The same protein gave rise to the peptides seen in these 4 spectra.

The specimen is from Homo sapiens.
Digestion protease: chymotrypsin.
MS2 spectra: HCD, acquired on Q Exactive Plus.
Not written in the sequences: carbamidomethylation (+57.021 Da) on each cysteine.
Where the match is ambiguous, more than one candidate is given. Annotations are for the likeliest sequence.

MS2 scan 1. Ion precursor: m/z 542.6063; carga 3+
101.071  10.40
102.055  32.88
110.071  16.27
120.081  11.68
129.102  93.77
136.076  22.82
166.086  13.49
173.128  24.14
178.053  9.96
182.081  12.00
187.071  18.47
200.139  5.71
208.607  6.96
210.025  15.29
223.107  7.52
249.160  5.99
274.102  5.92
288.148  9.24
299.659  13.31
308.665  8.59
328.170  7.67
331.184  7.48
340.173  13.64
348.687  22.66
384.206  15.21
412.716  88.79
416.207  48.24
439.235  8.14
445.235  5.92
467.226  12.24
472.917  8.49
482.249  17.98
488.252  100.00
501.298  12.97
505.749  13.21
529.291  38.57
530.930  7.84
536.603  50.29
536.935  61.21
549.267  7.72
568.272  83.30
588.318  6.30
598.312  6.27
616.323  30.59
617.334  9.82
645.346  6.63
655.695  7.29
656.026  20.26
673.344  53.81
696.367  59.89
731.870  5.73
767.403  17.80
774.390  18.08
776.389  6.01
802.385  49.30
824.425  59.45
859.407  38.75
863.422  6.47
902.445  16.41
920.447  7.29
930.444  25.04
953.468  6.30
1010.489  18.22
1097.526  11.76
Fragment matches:
- y1, 182.08
- y3, 467.23
- y4, 568.27
- y5, 696.37
- y5 2+, 348.69
- y6, 767.40
- y6 2+, 384.21
- y7, 824.43
- y7 2+, 412.72
- y8, 953.47
- y9, 1010.49
- y9 2+, 505.75
- y10, 1097.53
- y10 2+, 549.27
- b2, 288.15
- b3, 416.21
- b3 2+, 208.61
- b4, 529.29
- b5, 616.32
- b5 2+, 308.67
- b6, 673.34
- b7, 802.39
- b8, 859.41
- b9, 930.44
- y5-NH3 2+, 340.17
- b5-H2O, 598.31
- b5-H2O 2+, 299.66
- b6-H2O 2+, 328.17
- a4, 501.30
- a6, 645.35
- a7, 774.39
- a9, 902.45
- p-H2O 3+, 536.60
- p-NH3 3+, 536.94
- int GE, 187.07
- int AK, 200.14
- int SGE, 274.10
- immonium Q, 101.07
- immonium E, 102.06
- immonium Y, 136.08
Peptide: RMQLSGEGAKTREY
Conf.: confident, 99%

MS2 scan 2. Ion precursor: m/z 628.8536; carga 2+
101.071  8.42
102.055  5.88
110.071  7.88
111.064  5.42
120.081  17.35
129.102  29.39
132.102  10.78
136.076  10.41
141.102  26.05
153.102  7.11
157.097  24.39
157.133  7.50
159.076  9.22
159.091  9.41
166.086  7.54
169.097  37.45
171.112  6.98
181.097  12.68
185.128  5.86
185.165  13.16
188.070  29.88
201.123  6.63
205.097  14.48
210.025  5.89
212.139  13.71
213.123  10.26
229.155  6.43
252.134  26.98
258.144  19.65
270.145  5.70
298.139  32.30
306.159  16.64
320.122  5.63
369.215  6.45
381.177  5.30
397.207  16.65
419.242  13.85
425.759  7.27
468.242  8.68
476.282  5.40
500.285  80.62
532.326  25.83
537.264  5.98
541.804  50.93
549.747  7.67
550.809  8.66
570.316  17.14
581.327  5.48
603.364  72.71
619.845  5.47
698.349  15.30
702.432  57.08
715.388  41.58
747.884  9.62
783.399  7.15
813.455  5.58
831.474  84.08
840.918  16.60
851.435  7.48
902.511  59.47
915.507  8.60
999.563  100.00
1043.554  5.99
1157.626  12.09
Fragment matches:
- y2, 306.16
- y3, 419.24
- y4, 532.33
- y5, 603.36
- y6, 702.43
- y7, 831.47
- y8, 902.51
- y9, 999.56
- y9 2+, 500.29
- y10 2+, 550.81
- y11, 1157.63
- b2, 157.10
- b3, 258.14
- y7-H2O, 813.46
- y10-H2O 2+, 541.80
- y11-H2O 2+, 570.32
- b6-H2O, 537.26
- a2, 129.10
- p-H2O 2+, 619.85
- int PA-CO, 141.10
- int AL-CO, 157.13
- int GT, 159.08
- int PA, 169.10
- int VA, 171.11
- int AL, 185.13
- int TPA-H2O, 252.13
- int TPA, 270.15
- int PAE, 298.14
- int PAEV, 397.21
- int PAEVA, 468.24
- int PAEVAL, 581.33
- immonium E, 102.06
Peptide: VGTPAEVALIRM
Conf.: confident, 99%

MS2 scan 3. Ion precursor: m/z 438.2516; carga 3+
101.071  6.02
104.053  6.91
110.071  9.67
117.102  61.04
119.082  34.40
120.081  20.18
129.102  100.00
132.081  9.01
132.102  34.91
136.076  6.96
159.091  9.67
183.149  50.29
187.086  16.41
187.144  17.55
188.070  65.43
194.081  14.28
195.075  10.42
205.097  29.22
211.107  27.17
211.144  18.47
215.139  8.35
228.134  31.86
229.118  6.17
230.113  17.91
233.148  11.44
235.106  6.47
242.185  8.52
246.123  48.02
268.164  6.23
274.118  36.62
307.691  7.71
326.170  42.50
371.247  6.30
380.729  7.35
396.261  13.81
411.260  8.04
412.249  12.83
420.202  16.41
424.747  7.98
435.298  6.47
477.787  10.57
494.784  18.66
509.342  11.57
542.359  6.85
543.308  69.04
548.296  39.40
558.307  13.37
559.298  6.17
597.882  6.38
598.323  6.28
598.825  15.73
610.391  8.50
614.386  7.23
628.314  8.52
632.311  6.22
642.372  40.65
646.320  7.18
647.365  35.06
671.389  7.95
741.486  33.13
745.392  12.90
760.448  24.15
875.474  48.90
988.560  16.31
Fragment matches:
- y3, 420.20
- y4, 548.30
- y5, 647.37
- y6, 760.45
- y6 2+, 380.73
- y7, 875.47
- y8, 988.56
- y8 2+, 494.78
- y9 2+, 543.31
- b2, 228.13
- y10-NH3 2+, 598.83
- b2-NH3, 211.11
- int PLD, 326.17
- immonium Q, 101.07
- immonium M, 104.05
Peptide: VQPLDLVKNRM
Conf.: confident, 99%

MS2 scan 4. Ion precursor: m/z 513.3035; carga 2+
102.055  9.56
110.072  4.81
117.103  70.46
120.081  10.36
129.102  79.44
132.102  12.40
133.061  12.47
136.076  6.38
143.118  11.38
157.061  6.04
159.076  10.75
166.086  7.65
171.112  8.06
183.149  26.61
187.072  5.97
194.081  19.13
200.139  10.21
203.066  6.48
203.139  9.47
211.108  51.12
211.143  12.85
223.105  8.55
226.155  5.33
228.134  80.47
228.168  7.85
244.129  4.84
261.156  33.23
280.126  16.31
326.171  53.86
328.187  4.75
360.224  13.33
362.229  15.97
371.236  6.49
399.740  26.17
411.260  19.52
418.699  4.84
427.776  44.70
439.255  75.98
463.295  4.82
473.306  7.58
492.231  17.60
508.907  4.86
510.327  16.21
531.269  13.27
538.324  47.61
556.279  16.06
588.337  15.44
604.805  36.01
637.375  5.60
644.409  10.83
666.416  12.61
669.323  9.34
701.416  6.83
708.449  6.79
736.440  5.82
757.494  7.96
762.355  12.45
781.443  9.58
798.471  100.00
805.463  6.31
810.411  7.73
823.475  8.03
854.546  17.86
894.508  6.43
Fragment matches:
- y1, 133.06
- y2, 261.16
- y3, 360.22
- y4, 473.31
- y5, 588.34
- y6, 701.42
- y7, 798.47
- y7 2+, 399.74
- b2, 228.13
- y2-NH3, 244.13
- y7-NH3, 781.44
- b2-NH3, 211.11
- a2, 200.14
- int PLD, 326.17
- int DLV, 328.19
- int PLDL, 439.26
- int PLDLV, 538.32
- int PLDLVK, 666.42
Peptide: VQPLDLVKN
Conf.: confident, 99%

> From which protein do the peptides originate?
Mitochondrial 2-oxoglutarate/malate carrier protein (SLC25A11, Q02978).

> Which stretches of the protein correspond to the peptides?
VQPLDLVKN (39-47), VQPLDLVKNRM (39-49), RMQLSGEGAKTREY (48-61), VGTPAEVALIRM (136-147).

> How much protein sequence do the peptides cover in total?
35 of 314 residues covered (11%).